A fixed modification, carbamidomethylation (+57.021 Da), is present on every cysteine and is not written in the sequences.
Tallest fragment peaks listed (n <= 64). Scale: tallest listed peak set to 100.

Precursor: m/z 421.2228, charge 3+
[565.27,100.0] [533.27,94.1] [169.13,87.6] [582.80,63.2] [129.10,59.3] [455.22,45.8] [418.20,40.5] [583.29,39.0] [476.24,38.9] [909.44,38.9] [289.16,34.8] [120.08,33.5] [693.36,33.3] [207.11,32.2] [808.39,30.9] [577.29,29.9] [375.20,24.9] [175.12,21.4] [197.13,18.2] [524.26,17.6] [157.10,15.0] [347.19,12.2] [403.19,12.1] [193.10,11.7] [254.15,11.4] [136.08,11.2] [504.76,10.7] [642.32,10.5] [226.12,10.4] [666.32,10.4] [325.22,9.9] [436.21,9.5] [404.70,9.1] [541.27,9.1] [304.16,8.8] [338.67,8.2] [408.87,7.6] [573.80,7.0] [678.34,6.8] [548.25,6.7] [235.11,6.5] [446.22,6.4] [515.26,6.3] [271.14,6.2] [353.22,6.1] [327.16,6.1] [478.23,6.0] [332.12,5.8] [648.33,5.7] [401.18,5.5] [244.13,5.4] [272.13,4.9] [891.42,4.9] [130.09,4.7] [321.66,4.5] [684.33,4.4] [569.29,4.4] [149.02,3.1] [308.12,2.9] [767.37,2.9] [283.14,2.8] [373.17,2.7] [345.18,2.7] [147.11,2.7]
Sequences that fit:
* PVGVTDKFENR: 0.99
Modified residues: none | Calculated monoisotopic mass: 1260.6463 Da | Mass error: +0.3 ppm | Share of listed intensity explained: 72% | Backbone bonds with an ion: 10 of 10 | Species: Homo sapiens | Precursor neutral mass: 1260.647 Da | Order taken from the database: none
Explained peaks:
[565.27,100.0](y4) [533.27,94.1](y9 2+) [169.13,87.6](a2) [582.80,63.2](y10 2+) [129.10,59.3](internal VG-CO) [455.22,45.8](y7 2+) [418.20,40.5](y3) [583.29,39.0](none) [476.24,38.9](none) [909.44,38.9](y7) [289.16,34.8](y2) [120.08,33.5](Imm-F) [693.36,33.3](y5) [207.11,32.2](none) [808.39,30.9](y6) [577.29,29.9](none) [375.20,24.9](none) [175.12,21.4](y1) [197.13,18.2](b2) [524.26,17.6](y9-H2O 2+) [157.10,15.0](internal VG) [347.19,12.2](y5 2+) [403.19,12.1](none) [193.10,11.7](none) [254.15,11.4](b3) [136.08,11.2](none) [504.76,10.7](y8 2+) [642.32,10.5](none) [226.12,10.4](none) [666.32,10.4](none) [325.22,9.9](a4) [436.21,9.5](none) [404.70,9.1](y6 2+) [541.27,9.1](none) [304.16,8.8](none) [338.67,8.2](y5-NH3 2+) [408.87,7.6](none) [573.80,7.0](y10-H2O 2+) [678.34,6.8](none) [548.25,6.7](y4-NH3) [235.11,6.5](none) [446.22,6.4](y7-H2O 2+) [515.26,6.3](none) [271.14,6.2](none) [353.22,6.1](b4) [327.16,6.1](internal TDK-H2O) [478.23,6.0](none) [332.12,5.8](none) [648.33,5.7](none) [401.18,5.5](y3-NH3) [244.13,5.4](internal DK) [272.13,4.9](y2-NH3) [891.42,4.9](y7-H2O) [130.09,4.7](none) [321.66,4.5](none) [684.33,4.4](none) [569.29,4.4](b6) [149.02,3.1](none) [308.12,2.9](none) [767.37,2.9](none) [283.14,2.8](y4 2+) [373.17,2.7](none) [345.18,2.7](internal TDK) [147.11,2.7](none)

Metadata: Species: Homo sapiens. The experiment used HCD for fragmentation.